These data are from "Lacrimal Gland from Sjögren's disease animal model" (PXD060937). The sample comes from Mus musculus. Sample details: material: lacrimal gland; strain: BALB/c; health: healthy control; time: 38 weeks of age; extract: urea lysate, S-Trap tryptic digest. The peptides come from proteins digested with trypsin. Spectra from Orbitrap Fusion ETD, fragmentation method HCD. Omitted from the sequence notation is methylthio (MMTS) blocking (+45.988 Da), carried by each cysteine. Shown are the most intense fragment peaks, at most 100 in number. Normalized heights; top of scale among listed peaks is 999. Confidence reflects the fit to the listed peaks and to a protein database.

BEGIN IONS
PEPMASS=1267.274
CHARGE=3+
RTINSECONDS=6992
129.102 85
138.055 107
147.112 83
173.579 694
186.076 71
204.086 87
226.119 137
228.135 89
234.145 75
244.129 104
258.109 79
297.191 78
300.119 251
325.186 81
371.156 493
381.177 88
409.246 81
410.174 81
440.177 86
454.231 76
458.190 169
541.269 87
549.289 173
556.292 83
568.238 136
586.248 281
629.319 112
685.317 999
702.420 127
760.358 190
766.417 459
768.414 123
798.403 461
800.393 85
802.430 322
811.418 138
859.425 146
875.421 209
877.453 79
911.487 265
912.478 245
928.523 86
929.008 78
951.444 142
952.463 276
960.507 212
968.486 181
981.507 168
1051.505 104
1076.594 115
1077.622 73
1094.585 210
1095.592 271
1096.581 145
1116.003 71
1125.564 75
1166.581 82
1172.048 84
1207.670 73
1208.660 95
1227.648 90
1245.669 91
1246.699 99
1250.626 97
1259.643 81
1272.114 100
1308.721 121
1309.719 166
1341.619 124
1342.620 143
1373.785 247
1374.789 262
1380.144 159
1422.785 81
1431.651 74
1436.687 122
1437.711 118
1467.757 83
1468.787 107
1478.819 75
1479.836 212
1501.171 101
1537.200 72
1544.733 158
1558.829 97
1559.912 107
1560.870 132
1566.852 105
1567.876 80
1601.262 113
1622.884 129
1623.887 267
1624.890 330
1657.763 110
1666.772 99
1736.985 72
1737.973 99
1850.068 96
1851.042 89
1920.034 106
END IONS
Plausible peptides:
#1 VGSVQELSELSETVLETLHDAMHETLCPGVTDVSK | 60%
Fragment ions:
- 802.430: y8
- 549.289: y5
- 1342.620: b13-NH3
- 226.119: b3-H2O
- 244.129: b3
- 129.102: a2
- 147.112: y1
- 325.186: b4-H2O
- 454.231: b5-NH3
- 234.145: y2
- 1431.651: y13